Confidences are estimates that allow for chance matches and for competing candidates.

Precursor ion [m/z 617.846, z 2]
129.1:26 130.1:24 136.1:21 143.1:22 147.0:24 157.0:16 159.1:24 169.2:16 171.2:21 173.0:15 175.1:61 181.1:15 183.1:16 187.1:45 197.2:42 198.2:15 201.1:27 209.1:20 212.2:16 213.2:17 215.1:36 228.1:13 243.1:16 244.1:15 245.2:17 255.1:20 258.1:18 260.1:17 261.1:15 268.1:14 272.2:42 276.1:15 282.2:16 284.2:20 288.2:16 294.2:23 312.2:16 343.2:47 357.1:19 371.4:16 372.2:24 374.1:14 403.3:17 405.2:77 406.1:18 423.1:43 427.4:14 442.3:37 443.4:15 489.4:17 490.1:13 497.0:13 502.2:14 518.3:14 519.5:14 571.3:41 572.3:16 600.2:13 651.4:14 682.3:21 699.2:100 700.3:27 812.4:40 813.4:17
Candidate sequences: {"[Gln->pyro-Glu]-QPLTIQEVAPR": "99%"}
Explained intensity: 44% | Protein match: Quinone oxidoreductase-like protein 2 (Cryzl2, Q3UNZ8)
Peak assignments: 157.0 = y1-H2O | 175.1 = y1 | 181.1 = a2 | 209.1 = b2 | 255.1 = y2-NH3 | 272.2 = y2 | 294.2 = a3 | 343.2 = y3 | 405.2 = b4-H2O | 423.1 = b4 | 442.3 = y4 | 443.4 = y4 13C | 518.3 = b5-H2O | 571.3 = y5 | 572.3 = y5 13C | 699.2 = y6 | 700.3 = y6 13C | 812.4 = y7 | 813.4 = y7 13C

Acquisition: Sample organism: Mus musculus. The sample: material: spinal cord lysate; extract: SDS-PAGE gel slice, in-gel trypsin digest. Note that the instrument was Orbitrap Fusion Lumos. The fragment scans are low resolution (about ±0.5 m/z).